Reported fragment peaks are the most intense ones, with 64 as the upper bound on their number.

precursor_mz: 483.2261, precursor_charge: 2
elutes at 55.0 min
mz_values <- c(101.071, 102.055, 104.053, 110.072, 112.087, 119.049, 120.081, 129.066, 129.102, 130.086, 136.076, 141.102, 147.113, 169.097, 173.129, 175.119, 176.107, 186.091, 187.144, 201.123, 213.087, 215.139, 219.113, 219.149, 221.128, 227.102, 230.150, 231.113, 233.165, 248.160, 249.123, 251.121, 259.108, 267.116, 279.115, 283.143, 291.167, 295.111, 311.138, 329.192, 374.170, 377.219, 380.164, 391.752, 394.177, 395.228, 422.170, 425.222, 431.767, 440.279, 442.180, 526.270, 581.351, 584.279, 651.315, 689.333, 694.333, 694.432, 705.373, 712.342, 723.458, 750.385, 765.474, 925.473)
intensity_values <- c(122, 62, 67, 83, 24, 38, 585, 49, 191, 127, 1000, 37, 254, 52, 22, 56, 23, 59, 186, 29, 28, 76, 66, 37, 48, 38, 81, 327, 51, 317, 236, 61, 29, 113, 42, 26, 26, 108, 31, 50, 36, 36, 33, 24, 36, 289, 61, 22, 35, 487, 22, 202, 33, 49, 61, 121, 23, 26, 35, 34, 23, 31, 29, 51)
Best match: EFYMFTK (high, 99%)
Elemental formula: C47H64N8O12S
Calculated monoisotopic mass: 964.4364 Da
Intensity explained: 61%
Bonds covered: 5 of 6
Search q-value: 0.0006
Source protein: Proteasome subunit alpha type-5 (Prosalpha5, Q95083)
Residues: 227-233
Neutral mass: 964.438 Da
Order not fixed by the main ion series: E1-F2
Peak assignments: 147.113 (y1) | 248.160 (y2) | 395.228 (y3) | 526.270 (y4) | 689.333 (y5) | 129.102 (y1-H2O) | 130.086 (y1-NH3) | 230.150 (y2-H2O) | 377.219 (y3-H2O) | 259.108 (b2-H2O) | 422.170 (b3-H2O) | 102.055 (a1) | 249.123 (a2) | 251.121 (internal MF-CO) | 267.116 (internal YM-CO) | 279.115 (internal MF) | 283.143 (internal FY-CO) | 295.111 (internal YM) | 311.138 (internal FY) | 380.164 (internal MFT) | 442.180 (internal FYM) | 104.053 (M immonium) | 120.081 (F immonium) | 136.076 (Y immonium)

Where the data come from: The sample is from Drosophila melanogaster. Digest: trypsin. Recorded with HCD fragmentation (instrument: Q Exactive).